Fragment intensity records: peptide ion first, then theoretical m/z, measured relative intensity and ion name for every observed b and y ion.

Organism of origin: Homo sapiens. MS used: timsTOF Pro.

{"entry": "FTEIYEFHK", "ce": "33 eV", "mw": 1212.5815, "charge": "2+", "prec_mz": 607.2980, "productMz": [284.172,378.166,431.240,560.283,654.313,723.346,783.356,836.430,930.424,965.473,1066.520,1067.483], "int": [440,1000,310,412,403,472,269,449,398,343,394,806], "annotation": ["y2","b3","y3","y4","b5","y5","b6","y6","b7","y7","y8","b8"]}

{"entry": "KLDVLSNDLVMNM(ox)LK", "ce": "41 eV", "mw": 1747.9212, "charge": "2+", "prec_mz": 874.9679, "productMz": [260.197,357.213,569.366,652.316,656.398,751.384,770.441,864.468,885.468,998.552,1093.538,1097.620,1180.570,1293.654], "int": [885,281,1000,719,948,625,354,667,583,698,917,823,646,583], "annotation": ["y2","b3","b5","y5","b6","y6","b7","y7","b8","b9","y9","b10","y10","y11"]}

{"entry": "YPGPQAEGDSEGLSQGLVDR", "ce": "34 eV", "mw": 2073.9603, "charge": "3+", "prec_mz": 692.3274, "productMz": [290.146,389.214,415.198,502.298,543.256,559.320,614.293,687.378,743.336,774.410,800.357,887.495,915.384,944.516,1002.416,1073.559,1131.459,1188.480,1301.564,1388.596], "int": [122,344,174,408,114,813,54,681,168,1000,178,246,273,350,124,110,242,375,153,199], "annotation": ["y2","y3","b4","y4","b5","y5","b6","y6","b7","y7","b8","y8","b9","y9","b10","y10","b11","b12","b13","b14"]}

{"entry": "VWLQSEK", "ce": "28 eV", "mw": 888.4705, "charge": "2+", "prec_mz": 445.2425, "productMz": [286.155,363.187,491.246,604.330,790.409], "int": [239,173,234,1000,350], "annotation": ["b2","y3","y4","y5","y6"]}

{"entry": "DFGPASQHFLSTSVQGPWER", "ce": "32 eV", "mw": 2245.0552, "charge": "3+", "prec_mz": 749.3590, "productMz": [263.103,436.225,479.741,488.214,550.762,575.246,587.294,644.315,688.318,737.852,772.374,772.386,830.392,836.416,871.442,958.474,963.977,992.487,1059.522,1146.554,1187.548,1259.638], "int": [417,563,539,471,175,151,602,1000,485,553,806,471,243,379,384,369,539,510,413,281,476,520], "annotation": ["b2","y7++","y8++","b5","b10++","b6","y4","y5","b13++","b14++","y6","y13++","b16++","y14++","y7","y8","y17++","y18++","y9","y10","b11","y11"]}

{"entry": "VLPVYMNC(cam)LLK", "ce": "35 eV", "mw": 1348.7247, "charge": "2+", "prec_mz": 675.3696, "productMz": [533.312,647.354,778.395,941.458,1040.527,1137.579], "int": [580,790,83,1000,427,293], "annotation": ["y4","y5","y6","y7","y8","y9"]}

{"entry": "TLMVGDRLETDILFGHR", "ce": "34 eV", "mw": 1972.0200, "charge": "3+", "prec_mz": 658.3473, "productMz": [312.178,369.199,508.266,516.268,629.352,678.873,742.436,764.897,814.431,831.432,879.951,886.482,936.493,958.510,1087.553,1231.599,1344.683], "int": [599,949,482,781,175,482,621,956,934,752,1000,467,759,438,591,299,518], "annotation": ["y2","y3","b9++","y4","y5","y11++","y6","y13++","y14++","b15++","y15++","b8","y16++","y8","y9","b11","b12"]}

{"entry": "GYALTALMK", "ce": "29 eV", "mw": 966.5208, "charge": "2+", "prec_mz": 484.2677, "productMz": [278.153,462.274,506.261,563.322,577.298,676.406,747.443], "int": [763,724,212,1000,429,853,436], "annotation": ["y2","y4","b5","y5","b6","y6","y7"]}